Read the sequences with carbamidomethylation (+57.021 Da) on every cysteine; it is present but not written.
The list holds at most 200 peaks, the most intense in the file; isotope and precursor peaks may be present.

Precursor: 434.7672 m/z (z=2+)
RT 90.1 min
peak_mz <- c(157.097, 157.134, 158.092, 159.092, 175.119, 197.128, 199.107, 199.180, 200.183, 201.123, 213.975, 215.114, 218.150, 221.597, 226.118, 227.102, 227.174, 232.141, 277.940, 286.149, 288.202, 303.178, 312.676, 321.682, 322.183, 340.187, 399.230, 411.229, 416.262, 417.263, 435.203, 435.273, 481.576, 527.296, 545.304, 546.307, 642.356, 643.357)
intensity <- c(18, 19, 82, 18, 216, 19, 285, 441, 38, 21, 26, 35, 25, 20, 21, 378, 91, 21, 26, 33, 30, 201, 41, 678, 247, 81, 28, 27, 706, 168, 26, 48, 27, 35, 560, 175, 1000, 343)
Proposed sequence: LLPELAGR
Confidence: near certain
Calculated monoisotopic mass: 867.5178 Da | Precursor mass error: +2.4 ppm | Cleavages seen: 6 of 7 | From protein: Erythrose-4-phosphate dehydrogenase (epd, Q9I5Y5) | Protein's organism: Pseudomonas aeruginosa | Measured neutral mass: 867.520 Da | Stretches of unproven order: none
Peak labels:
m/z 158.092: y(1)-NH3
m/z 175.119: y(1)
m/z 199.107: internal-PE-CO
m/z 199.180: a(2)
m/z 200.183: a(2) isotope
m/z 215.114: y(2)-NH3
m/z 227.102: internal-PE
m/z 227.174: b(2)
m/z 232.141: y(2)
m/z 286.149: y(3)-NH3
m/z 303.178: y(3)
m/z 312.676: y(6)-H2O 2+
m/z 321.682: y(6) 2+
m/z 322.183: y(6) 2+ isotope
m/z 340.187: internal-LPE
m/z 416.262: y(4)
m/z 417.263: y(4) isotope
m/z 527.296: y(5)-H2O
m/z 545.304: y(5)
m/z 546.307: y(5) isotope
m/z 642.356: y(6)
m/z 643.357: y(6) isotope

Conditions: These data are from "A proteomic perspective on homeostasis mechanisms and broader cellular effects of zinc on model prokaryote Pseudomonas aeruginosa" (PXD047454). Source species: Pseudomonas aeruginosa PAO1. enzyme=trypsin. Instrument used: Q Exactive.